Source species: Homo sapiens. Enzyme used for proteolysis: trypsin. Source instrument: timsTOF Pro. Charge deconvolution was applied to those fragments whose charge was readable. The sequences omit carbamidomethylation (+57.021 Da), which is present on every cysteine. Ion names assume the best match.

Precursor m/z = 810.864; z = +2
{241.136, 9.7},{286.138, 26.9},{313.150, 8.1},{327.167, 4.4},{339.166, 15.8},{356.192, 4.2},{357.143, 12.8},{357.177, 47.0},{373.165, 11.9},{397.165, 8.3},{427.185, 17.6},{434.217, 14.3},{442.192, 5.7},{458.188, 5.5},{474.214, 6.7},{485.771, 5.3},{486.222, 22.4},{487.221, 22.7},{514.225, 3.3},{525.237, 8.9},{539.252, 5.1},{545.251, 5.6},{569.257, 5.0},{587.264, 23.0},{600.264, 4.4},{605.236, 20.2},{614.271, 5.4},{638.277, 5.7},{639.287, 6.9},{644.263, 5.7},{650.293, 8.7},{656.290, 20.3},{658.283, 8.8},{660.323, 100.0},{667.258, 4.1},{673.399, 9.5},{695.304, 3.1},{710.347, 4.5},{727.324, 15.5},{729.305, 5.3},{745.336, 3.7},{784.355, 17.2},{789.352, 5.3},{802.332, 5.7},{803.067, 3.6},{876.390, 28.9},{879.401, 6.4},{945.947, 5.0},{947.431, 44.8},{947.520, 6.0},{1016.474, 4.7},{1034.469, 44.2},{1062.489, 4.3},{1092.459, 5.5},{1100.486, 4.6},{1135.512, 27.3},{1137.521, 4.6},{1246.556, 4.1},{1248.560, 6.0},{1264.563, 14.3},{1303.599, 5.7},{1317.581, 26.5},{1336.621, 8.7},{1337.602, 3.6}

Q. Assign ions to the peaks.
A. y6 (660.32); b4 (357.18); y9 (947.43); y10 (1034.47); y8 (876.39); y11 (1135.51); b3 (286.14); y13-H2O (1317.58); b6 (587.26); b5 (486.22); b7-H2O (656.29); int(EPEA) (427.19); b4-H2O (339.17); b8-H2O (727.32); y4 (434.22); y12 (1264.56); y9 2+ (474.21); y5-H2O (545.25); y7 (789.35); b6-H2O (569.26); y12-H2O (1246.56); b8 (745.34); y14-NH3 2+ (695.30)

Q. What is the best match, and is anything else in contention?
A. [+42.0106]-ATAAETSASEPEAESK (prob. 0.99)

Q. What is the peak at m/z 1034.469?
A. Identity of m/z 1034.469: y10 - the last 10 residues (SASEPEAESK), charge 1+.

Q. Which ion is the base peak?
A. The peak at m/z 660.323 is y6: the last 6 residues (PEAESK), charge 1+.

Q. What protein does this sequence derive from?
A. Spliceosome associated factor 3, U4/U6 recycling protein (SART3, Q15020), residues 2 to 17.

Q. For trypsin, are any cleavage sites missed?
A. No site was missed.